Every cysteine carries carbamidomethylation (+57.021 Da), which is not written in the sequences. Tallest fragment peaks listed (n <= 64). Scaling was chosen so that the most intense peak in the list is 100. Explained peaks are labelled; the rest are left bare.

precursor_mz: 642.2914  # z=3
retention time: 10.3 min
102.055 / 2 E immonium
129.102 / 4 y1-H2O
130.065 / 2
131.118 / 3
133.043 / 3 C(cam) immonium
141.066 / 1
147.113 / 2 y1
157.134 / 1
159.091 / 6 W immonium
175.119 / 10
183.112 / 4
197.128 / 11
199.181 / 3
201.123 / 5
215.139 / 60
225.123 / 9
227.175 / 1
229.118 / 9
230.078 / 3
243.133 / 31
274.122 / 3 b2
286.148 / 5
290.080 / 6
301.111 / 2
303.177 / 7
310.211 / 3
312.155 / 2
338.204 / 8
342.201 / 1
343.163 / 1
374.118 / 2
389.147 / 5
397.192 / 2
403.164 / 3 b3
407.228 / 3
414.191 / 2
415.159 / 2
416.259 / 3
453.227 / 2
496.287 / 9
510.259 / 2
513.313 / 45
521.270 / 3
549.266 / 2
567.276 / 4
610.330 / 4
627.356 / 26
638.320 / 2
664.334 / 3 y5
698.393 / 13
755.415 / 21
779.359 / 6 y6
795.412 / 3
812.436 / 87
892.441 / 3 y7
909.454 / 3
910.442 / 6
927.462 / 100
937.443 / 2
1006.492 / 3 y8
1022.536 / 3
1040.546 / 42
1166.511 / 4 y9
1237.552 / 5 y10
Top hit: ICEVWACNLDEEMKK (prob. 90%)
Chemical formula: C81H129N21O27S3; Theoretical neutral mass: 1923.8529 Da; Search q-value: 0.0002; Observed mass: 1923.852 Da

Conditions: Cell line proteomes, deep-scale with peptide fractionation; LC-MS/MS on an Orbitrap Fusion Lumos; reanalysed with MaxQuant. The sample was digested using trypsin. Instrument = Orbitrap Fusion Lumos.